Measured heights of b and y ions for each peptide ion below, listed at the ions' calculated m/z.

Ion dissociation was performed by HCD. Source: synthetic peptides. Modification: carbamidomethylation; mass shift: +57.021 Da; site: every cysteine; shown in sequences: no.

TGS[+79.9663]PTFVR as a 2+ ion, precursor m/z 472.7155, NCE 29
159.076 27 b2
175.119 23 y1
274.187 17 y2
310.182 25 y5++
326.075 16 b3
421.256 28 y3
522.303 24 y4
619.356 100 y5
786.355 3 y6
843.376 5 y7

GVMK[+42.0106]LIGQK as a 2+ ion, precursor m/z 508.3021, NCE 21
147.113 18 y1
157.097 19 b2
275.171 5 y2
288.138 6 b3
332.193 45 y3
364.737 1 y6++
430.257 100 y7++
445.277 24 y4
458.243 14 b4
479.791 5 y8++
558.361 27 y5
571.327 20 b5
684.411 26 b6
728.466 32 y6
741.433 5 b7
859.507 58 y7
869.491 12 b8

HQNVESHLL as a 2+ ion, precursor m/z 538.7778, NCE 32
132.102 2 y1
245.186 12 y2
266.125 27 b2
380.168 5 b3
382.245 11 y3
416.688 100 b7++
469.277 10 y4
473.230 22 b8++
479.236 12 b4
598.320 4 y5
608.279 17 b5
695.311 65 b6
697.388 2 y6
811.431 14 y7
832.370 20 b7
939.489 7 y8

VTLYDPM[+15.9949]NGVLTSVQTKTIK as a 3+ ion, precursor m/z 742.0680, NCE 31
147.113 8 y1
201.123 31 b2
260.197 2 y2
314.207 2 b3
361.245 9 y3
452.777 2 y8++
489.340 6 y4
503.301 2 y9++
590.387 6 y5
592.298 3 b5
718.446 9 y6
816.953 100 y15++
874.467 22 y16++
904.546 14 y8
955.998 15 y17++
1005.594 24 y9
1012.540 10 y18++
1118.678 29 y10
1217.746 2 y11
1274.768 8 y12
1388.811 6 y13

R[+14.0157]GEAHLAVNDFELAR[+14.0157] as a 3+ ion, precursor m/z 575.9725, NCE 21
189.135 5 y1
260.172 2 y2
283.146 26 b5++
339.688 57 b6++
357.188 5 b3
373.256 6 y3
375.206 100 b7++
424.741 69 b8++
439.722 1 y7++
481.762 27 b9++
489.256 5 y8++
502.298 10 y4
524.775 1 y9++
539.275 41 b10++
565.284 29 b5
581.317 17 y10++
612.810 17 b11++
649.367 21 y5
649.846 1 y11++
677.331 13 b12++
678.368 5 b6
685.365 9 y12++
733.873 4 b13++
749.405 5 b7
749.886 1 y13++
764.394 19 y6
769.392 5 b14++
848.474 2 b8
878.437 52 y7
977.505 31 y8
1048.542 28 y9
1161.626 4 y10

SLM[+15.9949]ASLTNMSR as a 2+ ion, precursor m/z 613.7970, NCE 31
175.119 12 y1
201.123 21 b2
262.151 7 y2
348.159 21 b3
393.191 8 y3
419.196 7 b4
506.228 3 b5
507.234 19 y4
513.739 14 y9++
570.281 3 y10++
608.282 55 y5
619.312 2 b6
721.366 46 y6
808.398 87 y7
879.435 100 y8
965.443 2 b9
1026.471 29 y9

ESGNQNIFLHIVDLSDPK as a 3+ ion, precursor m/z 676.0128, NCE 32
147.113 5 y1
217.082 3 b2
244.166 100 y2
359.193 1 y3
388.146 2 b4
446.225 2 y4
512.277 10 y9++
559.309 6 y5
568.819 5 y10++
642.353 14 y11++
674.336 8 y6
698.895 6 y12++
755.917 8 y13++
773.404 11 y7
819.946 3 y14++
876.968 1 y15++
886.488 8 y8
905.478 4 y16++
1023.547 7 y9
1136.631 3 y10
1283.699 3 y11

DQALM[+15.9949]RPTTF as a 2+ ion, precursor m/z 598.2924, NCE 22
166.086 12 y1
244.093 100 b2
267.134 23 y2
315.130 71 b3
366.179 1 b6++
368.182 1 y3
428.214 25 b4
441.231 3 y7++
465.234 32 y4
476.750 20 y8++
515.753 44 b9++
540.779 7 y9++
575.249 12 b5
621.336 32 y5
731.350 24 b6
768.371 59 y6
881.455 50 y7
929.451 14 b8
952.492 78 y8
1030.499 5 b9